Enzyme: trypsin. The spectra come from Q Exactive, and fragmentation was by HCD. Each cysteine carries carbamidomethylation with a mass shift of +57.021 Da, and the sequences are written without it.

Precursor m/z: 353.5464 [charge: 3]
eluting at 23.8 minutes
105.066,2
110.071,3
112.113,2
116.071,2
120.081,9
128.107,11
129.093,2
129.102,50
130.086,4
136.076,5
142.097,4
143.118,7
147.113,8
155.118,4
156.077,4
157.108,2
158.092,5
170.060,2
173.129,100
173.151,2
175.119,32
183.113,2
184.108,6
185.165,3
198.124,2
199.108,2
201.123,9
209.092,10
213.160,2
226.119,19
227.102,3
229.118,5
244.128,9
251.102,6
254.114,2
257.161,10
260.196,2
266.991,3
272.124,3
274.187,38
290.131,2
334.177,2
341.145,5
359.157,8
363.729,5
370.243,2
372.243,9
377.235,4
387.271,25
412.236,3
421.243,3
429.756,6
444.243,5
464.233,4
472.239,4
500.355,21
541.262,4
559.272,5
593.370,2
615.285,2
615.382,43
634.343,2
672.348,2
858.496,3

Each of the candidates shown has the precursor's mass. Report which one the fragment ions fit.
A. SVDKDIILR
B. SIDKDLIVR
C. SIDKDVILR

It is B, SIDKDLIVR.

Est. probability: 99%
Matched peaks:
ion	m/z
y1-H2O	157.108
y1-NH3	158.092
a2	173.129
y1	175.119
b2-H2O	183.113
int(IV-CO)	185.165
b2	201.123
int(IV)	213.160
int(ID)	229.118
int(DK)	244.128
y2-NH3	257.161
y2	274.187
int(DKD)	359.157
y6-NH3^2	363.729
y3-NH3	370.243
y6^2	372.243
y3	387.271
y7-NH3^2	421.243
y7^2	429.756
b4	444.243
int(IDKD)	472.239
y4	500.355
b5-H2O	541.262
b5	559.272
y5	615.382
y7	858.496